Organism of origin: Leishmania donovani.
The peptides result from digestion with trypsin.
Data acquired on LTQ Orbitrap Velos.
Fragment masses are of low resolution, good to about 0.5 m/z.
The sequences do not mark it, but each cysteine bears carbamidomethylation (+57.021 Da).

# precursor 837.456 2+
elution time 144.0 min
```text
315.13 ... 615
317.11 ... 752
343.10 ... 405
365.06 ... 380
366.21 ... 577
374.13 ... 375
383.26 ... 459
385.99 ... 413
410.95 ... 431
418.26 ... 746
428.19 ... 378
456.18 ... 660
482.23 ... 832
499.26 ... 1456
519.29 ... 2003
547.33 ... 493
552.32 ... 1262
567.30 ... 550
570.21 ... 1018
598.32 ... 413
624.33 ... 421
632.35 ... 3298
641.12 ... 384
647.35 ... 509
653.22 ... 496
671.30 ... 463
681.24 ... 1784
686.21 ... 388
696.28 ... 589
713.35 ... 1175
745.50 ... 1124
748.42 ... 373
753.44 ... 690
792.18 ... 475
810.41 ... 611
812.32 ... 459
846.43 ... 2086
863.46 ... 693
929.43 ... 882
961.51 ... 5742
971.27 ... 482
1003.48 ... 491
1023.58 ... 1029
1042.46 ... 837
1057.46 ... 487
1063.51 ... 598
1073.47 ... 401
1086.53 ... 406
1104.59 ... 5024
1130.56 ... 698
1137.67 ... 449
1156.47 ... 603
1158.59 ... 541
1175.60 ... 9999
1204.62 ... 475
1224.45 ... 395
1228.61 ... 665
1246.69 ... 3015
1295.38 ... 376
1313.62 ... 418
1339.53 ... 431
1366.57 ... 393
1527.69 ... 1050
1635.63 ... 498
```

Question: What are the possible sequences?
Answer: LADQAAE[+14.0157]DTILTTGIK (confidence 0.90)

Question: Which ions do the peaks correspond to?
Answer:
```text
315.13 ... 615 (n/a)
317.11 ... 752 (y3)
343.10 ... 405 (n/a)
365.06 ... 380 (n/a)
366.21 ... 577 (n/a)
374.13 ... 375 (n/a)
383.26 ... 459 (n/a)
385.99 ... 413 (n/a)
410.95 ... 431 (n/a)
418.26 ... 746 (y4)
428.19 ... 378 (b4)
456.18 ... 660 (n/a)
482.23 ... 832 (b5-NH3)
499.26 ... 1456 (b5)
519.29 ... 2003 (y5)
547.33 ... 493 (n/a)
552.32 ... 1262 (b6-H2O)
567.30 ... 550 (n/a)
570.21 ... 1018 (b6)
598.32 ... 413 (n/a)
624.33 ... 421 (n/a)
632.35 ... 3298 (y6)
641.12 ... 384 (n/a)
647.35 ... 509 (n/a)
653.22 ... 496 (n/a)
671.30 ... 463 (n/a)
681.24 ... 1784 (n/a)
686.21 ... 388 (n/a)
696.28 ... 589 (b7-NH3)
713.35 ... 1175 (b7)
745.50 ... 1124 (y7 or y14++)
748.42 ... 373 (n/a)
753.44 ... 690 (n/a)
792.18 ... 475 (n/a)
810.41 ... 611 (b8-H2O)
812.32 ... 459 (n/a)
846.43 ... 2086 (y8)
863.46 ... 693 (n/a)
929.43 ... 882 (b9)
961.51 ... 5742 (y9)
971.27 ... 482 (n/a)
1003.48 ... 491 (n/a)
1023.58 ... 1029 (n/a)
1042.46 ... 837 (b10)
1057.46 ... 487 (n/a)
1063.51 ... 598 (n/a)
1073.47 ... 401 (n/a)
1086.53 ... 406 (y10-H2O)
1104.59 ... 5024 (y10)
1130.56 ... 698 (n/a)
1137.67 ... 449 (b11-H2O)
1156.47 ... 603 (n/a)
1158.59 ... 541 (y11-NH3)
1175.60 ... 9999 (y11)
1204.62 ... 475 (n/a)
1224.45 ... 395 (n/a)
1228.61 ... 665 (n/a)
1246.69 ... 3015 (y12)
1295.38 ... 376 (n/a)
1313.62 ... 418 (n/a)
1339.53 ... 431 (n/a)
1366.57 ... 393 (n/a)
1527.69 ... 1050 (b15)
1635.63 ... 498 (n/a)
```

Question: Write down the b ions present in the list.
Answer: b4, b5, b6, b7, b9, b10 and b15.

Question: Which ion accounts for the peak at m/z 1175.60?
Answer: m/z 1175.60 is identified as y11, representing the last 11 residues (AEDTILTTGIK), charge 1+.